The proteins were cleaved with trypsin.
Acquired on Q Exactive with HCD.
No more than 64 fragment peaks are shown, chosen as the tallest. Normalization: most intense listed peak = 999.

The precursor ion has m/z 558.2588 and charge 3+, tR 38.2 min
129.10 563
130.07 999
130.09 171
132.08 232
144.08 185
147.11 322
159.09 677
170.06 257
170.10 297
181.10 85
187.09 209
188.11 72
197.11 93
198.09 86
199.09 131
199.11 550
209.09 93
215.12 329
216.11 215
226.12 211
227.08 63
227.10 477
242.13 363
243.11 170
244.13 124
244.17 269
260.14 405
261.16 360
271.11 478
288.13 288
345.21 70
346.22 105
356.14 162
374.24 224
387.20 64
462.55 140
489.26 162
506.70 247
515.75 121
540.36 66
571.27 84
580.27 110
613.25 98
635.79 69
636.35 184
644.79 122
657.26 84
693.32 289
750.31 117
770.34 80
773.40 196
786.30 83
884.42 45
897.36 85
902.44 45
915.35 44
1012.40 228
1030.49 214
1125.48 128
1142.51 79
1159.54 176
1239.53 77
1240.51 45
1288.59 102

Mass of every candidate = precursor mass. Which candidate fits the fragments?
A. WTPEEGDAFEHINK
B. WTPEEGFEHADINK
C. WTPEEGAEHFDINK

Best fit: C

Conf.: confident
Fragment matches: y1 147.11; y2 261.16; y3 374.24; y4 489.26; y6 773.40; y6²⁺ 387.20; y7 902.44; y9 1030.49; y9²⁺ 515.75; y10 1159.54; y10²⁺ 580.27; y11 1288.59; y11²⁺ 644.79; y12²⁺ 693.32; y12³⁺ 462.55; b2 288.13; y1-H2O 129.10; y1-NH3 130.09; y2-NH3 244.13; y7-H2O 884.42; y10-NH3 1142.51; y10-H2O²⁺ 571.27; y11-H2O²⁺ 635.79; a2 260.14; int PEE 356.14; int PEEGAE 613.25; immonium W 159.09